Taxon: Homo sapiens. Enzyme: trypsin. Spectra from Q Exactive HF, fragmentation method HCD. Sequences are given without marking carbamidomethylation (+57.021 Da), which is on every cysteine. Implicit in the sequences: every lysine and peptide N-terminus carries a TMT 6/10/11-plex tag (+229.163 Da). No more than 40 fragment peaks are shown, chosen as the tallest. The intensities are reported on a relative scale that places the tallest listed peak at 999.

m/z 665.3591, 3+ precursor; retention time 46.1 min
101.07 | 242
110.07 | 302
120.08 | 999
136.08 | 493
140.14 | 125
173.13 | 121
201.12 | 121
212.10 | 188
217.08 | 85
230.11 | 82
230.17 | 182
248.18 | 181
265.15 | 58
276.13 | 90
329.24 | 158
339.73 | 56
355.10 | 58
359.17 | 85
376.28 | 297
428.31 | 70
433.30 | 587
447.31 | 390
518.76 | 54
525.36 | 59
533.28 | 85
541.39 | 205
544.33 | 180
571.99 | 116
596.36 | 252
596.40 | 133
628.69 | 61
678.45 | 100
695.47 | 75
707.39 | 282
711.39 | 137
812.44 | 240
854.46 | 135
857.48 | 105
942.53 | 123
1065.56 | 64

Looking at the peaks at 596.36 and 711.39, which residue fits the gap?
Between the peaks lies a gap of 115.03, matching aspartate (D), for which the residue mass is 115.03.

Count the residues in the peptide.
Number of residues: 13.

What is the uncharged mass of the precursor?
The value is 1993.055 Da, the product of (m/z − 1.00728) and 3.

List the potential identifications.
#1 VSQYFQTVTDYGK: confident

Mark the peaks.
imm Q (101.07), imm F (120.08), imm Y (136.08), int. TV-CO (173.13), int. TV (201.12), int. QT-H2O (212.10), int. TD (217.08), int. QT (230.11), whole tag (230.17), int. FQ (276.13), b1 (329.24), y1 (376.28), y2 (433.30), b3 (544.33), y3 (596.36), b4 (707.39), y4 (711.39), y5 (812.44), b5 (854.46), b7-H2O (1065.56)

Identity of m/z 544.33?
At m/z 544.33: b3, corresponding to the first 3 residues (VSQ), charge 1+.